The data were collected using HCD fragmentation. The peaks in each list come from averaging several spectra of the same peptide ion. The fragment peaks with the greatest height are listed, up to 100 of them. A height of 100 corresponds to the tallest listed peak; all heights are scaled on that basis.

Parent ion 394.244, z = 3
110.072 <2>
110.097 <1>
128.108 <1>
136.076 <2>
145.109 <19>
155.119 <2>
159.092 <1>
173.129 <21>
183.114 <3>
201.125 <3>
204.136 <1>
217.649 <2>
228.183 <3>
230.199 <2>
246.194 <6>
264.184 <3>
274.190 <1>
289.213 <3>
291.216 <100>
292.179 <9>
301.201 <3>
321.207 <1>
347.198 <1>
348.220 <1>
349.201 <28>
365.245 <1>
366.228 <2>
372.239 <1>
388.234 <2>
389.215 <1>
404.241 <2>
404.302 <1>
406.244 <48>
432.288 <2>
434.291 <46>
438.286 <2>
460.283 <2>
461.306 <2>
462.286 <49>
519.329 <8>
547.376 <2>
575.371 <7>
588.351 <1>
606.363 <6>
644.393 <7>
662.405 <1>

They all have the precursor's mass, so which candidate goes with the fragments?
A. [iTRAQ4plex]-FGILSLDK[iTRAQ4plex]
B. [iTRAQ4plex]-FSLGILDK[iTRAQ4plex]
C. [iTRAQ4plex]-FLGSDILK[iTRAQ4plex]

Which one? A, [iTRAQ4plex]-FGILSLDK[iTRAQ4plex].

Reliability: confident
What each peak is:
| m/z | ion |
|---|---|
| 291.216 | y1 |
| 406.244 | y2 |
| 519.329 | y3 |
| 606.363 | y4 |
| 292.179 | b1 |
| 349.201 | b2 |
| 462.286 | b3 |
| 575.371 | b4 |
| 662.405 | b5 |
| 274.190 | y1-NH3 |
| 388.234 | y2-H2O |
| 389.215 | y2-NH3 |
| 588.351 | y4-H2O |
| 644.393 | b5-H2O |
| 264.184 | a1 |
| 321.207 | a2 |
| 434.291 | a3 |
| 547.376 | a4 |
| 173.129 | internal LS-CO |
| 183.114 | internal LS-H2O |
| 201.125 | internal LS |
| 145.109 | intact tag |